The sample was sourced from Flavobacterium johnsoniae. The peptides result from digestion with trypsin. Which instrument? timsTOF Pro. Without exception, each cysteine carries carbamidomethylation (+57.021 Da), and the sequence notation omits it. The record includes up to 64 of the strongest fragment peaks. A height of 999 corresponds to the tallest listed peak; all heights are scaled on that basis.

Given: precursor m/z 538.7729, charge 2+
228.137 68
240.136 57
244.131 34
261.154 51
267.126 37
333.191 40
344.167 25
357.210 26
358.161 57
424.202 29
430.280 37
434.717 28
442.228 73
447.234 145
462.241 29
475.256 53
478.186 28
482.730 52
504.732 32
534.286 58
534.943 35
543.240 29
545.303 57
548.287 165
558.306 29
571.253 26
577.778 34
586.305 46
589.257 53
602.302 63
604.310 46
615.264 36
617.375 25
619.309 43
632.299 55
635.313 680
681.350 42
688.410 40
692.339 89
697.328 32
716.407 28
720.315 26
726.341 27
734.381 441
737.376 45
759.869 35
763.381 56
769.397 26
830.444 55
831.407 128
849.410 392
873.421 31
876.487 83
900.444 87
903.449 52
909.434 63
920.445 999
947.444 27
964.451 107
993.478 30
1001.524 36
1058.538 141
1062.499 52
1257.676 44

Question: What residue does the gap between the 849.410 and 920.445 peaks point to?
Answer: Subtraction gives 71.035, which matches the residue mass of alanine (A) (71.037).

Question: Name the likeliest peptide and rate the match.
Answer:
#1 GVADVSTWGGK, near certain

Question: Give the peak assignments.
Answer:
- 228.14: b3
- 244.13: y3-17
- 261.15: y3
- 442.23: b5
- 447.23: y4
- 548.29: y5
- 635.31: y6
- 734.38: y7
- 831.41: y8-18
- 849.41: y8
- 920.45: y9

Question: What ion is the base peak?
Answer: The peak at m/z 920.445 is the ion y9, which here means the last 9 residues (ADVSTWGGK), charge 1+.

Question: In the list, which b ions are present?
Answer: b3 and b5.

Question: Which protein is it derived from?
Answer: Heat-shock protein Hsp70 (BKM63_15495, A0A1J7BQW6), residues 177 to 187 (not unique: other genes encoding it, 1).